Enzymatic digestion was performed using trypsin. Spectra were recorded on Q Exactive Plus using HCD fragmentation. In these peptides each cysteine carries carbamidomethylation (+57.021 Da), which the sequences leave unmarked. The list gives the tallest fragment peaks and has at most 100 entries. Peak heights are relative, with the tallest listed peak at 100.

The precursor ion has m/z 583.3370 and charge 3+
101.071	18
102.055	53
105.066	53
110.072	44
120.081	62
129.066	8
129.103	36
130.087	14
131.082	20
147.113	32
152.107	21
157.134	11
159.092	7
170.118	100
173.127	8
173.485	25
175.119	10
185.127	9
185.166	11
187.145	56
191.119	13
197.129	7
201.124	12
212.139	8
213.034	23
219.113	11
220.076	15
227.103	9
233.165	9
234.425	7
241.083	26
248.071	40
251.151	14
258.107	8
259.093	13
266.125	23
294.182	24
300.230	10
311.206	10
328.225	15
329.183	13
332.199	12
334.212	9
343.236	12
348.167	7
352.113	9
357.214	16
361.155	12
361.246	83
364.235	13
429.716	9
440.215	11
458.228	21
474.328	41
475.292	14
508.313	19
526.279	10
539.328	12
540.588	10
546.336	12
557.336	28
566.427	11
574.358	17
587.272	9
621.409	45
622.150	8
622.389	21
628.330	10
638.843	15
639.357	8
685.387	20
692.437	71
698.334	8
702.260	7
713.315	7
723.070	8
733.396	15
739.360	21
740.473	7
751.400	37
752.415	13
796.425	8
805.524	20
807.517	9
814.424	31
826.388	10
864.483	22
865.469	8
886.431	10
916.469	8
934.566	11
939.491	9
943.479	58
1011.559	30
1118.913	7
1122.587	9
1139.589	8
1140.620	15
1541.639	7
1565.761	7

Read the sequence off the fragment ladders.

A precursor at m/z 583.3370 with charge 3+ means a neutral mass of 1746.989 Da.

y ladder, starting at 19.018 for water plus a proton, read from the C-terminus:
y1 147.113: +128.095 = K
y ion 361.246: +214.133 = a gap consistent with L/I + T
y ion 474.328: +113.082 = L/I
y ion 621.409: +147.081 = F
y ion 692.437: +71.028 = A
y ion 805.524: +113.087 = L/I
y ion 934.566: +129.042 = E
The last y ion falls 813.43 short of MH+, which corresponds to an unresolved gap

b ladder as read from the N-terminus, with a proton (1.007) as the base:
b ion 357.214: +356.207 = an unresolved gap
b ion 557.336: +200.122 = a gap consistent with L/I + S, or T + V
b ion 685.387: +128.051 = Q
b ion 814.424: +129.037 = E
b ion 943.479: +129.055 = E

Sequence with mass gaps: {356.207}{200.122}QEELAFL{214.133}K. L stands for leucine or isoleucine, which have the same mass.

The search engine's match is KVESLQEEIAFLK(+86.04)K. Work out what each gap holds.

The gap of 356.207 is KVE, calculated 356.206.
The gap of 200.122 is SL, calculated 200.116.
The gap of 214.133 is K(+86.04), calculated 214.132.
The whole peptide comes to 1746.977 Da, against 1746.989 measured.

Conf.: very likely
Matched peaks: y2+ = 361.246; y5+ = 692.437; imm(F) = 120.081; b8+ = 943.479; imm(E) = 102.055; y4+ = 621.409; y3+ = 474.328; y1-H2O+ = 129.103; y1+ = 147.113; b7+ = 814.424; b5+ = 557.336; internal-ESLQ = 458.228; y6+ = 805.524; b6+ = 685.387; imm(Q) = 101.071; b3+ = 357.214; y1-NH3+ = 130.087; internal-FLK(+86.04) = 475.292; internal-SLQ = 329.183; y12-NH3++ = 752.415; b5-H2O+ = 539.328; internal-IAF = 332.199; y2-H2O+ = 343.236; y7+ = 934.566; y4++ = 311.206; b7-H2O+ = 796.425